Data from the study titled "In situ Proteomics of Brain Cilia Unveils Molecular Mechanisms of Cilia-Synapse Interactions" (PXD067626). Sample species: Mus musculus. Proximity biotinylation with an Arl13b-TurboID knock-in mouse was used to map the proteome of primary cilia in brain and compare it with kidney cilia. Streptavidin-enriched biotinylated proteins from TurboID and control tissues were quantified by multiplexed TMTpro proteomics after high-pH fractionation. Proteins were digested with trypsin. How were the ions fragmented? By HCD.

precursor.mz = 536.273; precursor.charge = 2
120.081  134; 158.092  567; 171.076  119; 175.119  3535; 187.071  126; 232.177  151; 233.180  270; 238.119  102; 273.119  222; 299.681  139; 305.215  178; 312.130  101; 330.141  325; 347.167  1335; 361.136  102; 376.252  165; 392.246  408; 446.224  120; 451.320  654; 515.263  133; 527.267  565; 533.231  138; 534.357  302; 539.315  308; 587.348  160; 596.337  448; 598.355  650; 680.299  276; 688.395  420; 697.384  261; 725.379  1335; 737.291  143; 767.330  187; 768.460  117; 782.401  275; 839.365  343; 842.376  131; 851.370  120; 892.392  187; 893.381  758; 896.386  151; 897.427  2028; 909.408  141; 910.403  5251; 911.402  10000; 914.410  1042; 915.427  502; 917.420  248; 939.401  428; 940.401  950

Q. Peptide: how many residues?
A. 7 amino acid residues.

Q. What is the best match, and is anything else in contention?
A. (+304.21)-SFGEGDR - near certain, 99%

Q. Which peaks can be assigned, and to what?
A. y1 = 175.12; b6 = 897.43; y3 = 347.17; b4 = 725.38; y1-NH3 = 158.09; p-H2O++ = 527.27; b3 = 596.34; b1 = 392.25; y3-NH3 = 330.14; b2 = 539.32; y6 = 680.30; b5 = 782.40; a4 = 697.38; y2-NH3 = 273.12; whole tag = 305.22; y5 = 533.23; imm F = 120.08

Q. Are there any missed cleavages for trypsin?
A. Count: 0.

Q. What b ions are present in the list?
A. b1, b2, b3, b4, b5 and b6.

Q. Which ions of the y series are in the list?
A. y1, y3, y5 and y6.